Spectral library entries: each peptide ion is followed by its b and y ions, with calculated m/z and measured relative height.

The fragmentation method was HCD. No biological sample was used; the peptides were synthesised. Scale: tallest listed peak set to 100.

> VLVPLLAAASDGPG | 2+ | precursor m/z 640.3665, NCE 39
173.092	100 = y2
213.160	63 = b2
230.114	33 = y3
312.228	5 = b3
345.140	8 = y4
409.281	2 = b4
432.173	5 = y5
503.210	3 = y6
522.365	2 = b5
574.247	3 = y7
635.449	1 = b6
645.284	1 = y8
706.486	1 = b7

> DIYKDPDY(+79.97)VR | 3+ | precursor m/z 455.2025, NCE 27
175.119	5 = y1
229.118	13 = b2
274.187	5 = y2
365.152	10 = y5 2+
486.713	31 = y7 2+
517.217	15 = y3
568.245	100 = y8 2+
624.787	1 = y9 2+
632.244	8 = y4
635.304	4 = b5
729.297	93 = y5
844.324	64 = y6
847.383	1 = b7
972.419	2 = y7

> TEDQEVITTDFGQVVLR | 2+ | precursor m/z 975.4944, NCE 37
175.119	28 = y1
231.098	34 = b2
288.203	9 = y2
346.124	22 = b3
387.271	11 = y3
474.183	14 = b4
486.340	6 = y4
603.226	19 = b5
614.398	4 = y5
671.420	13 = y6
702.294	5 = b6
818.488	90 = y7
933.515	24 = y8
1034.563	30 = y9
1135.611	100 = y10
1248.695	86 = y11
1347.763	33 = y12
1476.806	14 = y13
1719.891	1 = y15

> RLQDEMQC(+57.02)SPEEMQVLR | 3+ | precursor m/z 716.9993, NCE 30
175.119	10 = y1
270.192	3 = b2
288.203	8 = y2
321.664	3 = b5 2+
387.184	4 = b6 2+
387.271	7 = y3
398.251	6 = b3
451.213	5 = b7 2+
501.258	33 = y8 2+
513.278	14 = b4
515.330	10 = y4
531.229	7 = b8 2+
544.774	4 = y9 2+
642.321	58 = b5
646.370	20 = y5
773.361	42 = b6
775.413	26 = y6
901.420	36 = b7
904.456	20 = y7
1001.508	100 = y8
1061.450	9 = b8
1088.541	26 = y9
1148.482	18 = b9
1248.571	13 = y10

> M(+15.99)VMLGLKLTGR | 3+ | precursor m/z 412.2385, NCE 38
175.119	34 = y1
232.140	13 = y2
247.111	9 = b2
287.687	11 = y5 2+
333.188	66 = y3
344.229	3 = y6 2+
372.740	14 = y7 2+
378.152	3 = b3
446.272	100 = y4
491.236	1 = b4
494.802	5 = y9 2+
574.367	45 = y5
687.451	11 = y6
744.473	52 = y7
857.557	19 = y8